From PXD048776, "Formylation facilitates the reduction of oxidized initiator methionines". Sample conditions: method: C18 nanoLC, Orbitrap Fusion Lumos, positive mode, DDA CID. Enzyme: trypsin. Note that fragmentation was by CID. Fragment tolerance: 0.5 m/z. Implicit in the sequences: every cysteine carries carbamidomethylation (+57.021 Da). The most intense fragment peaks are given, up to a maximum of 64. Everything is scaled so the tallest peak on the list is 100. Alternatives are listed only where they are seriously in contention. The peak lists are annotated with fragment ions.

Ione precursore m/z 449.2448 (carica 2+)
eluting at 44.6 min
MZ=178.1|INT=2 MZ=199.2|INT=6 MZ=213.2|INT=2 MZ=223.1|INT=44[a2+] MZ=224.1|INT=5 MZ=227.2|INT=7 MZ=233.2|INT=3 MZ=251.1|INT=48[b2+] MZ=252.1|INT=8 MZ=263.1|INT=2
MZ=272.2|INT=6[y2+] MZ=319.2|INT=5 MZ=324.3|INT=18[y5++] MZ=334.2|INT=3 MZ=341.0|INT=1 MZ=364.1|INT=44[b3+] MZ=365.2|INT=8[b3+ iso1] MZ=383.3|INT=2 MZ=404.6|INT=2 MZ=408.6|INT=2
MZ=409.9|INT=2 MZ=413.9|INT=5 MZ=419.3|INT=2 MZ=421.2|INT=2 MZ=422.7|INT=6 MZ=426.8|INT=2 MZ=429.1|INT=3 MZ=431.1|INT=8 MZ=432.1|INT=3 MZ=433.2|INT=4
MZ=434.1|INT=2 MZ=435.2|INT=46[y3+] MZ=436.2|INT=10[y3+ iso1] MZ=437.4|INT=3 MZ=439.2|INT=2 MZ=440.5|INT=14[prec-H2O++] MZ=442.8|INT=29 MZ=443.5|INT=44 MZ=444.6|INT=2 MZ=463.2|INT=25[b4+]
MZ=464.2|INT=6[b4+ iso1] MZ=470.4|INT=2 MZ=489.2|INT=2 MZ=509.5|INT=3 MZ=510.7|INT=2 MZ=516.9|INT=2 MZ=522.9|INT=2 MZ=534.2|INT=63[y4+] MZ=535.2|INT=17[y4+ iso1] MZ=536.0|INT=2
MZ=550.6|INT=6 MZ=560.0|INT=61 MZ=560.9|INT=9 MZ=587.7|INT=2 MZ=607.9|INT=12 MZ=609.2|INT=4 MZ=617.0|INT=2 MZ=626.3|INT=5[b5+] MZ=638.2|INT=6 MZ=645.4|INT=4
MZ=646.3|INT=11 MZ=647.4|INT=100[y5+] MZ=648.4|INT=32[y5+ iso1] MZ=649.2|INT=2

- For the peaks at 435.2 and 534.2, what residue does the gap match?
  Observed 99.0, residue mass 99.1, matched to valine (V).

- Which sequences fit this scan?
  SYIVYPR
Posterior probability: 98%
Close rivals: n/a

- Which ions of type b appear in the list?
  b2, b3, b4 and b5.

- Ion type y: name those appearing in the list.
  y2, y3, y4 and y5.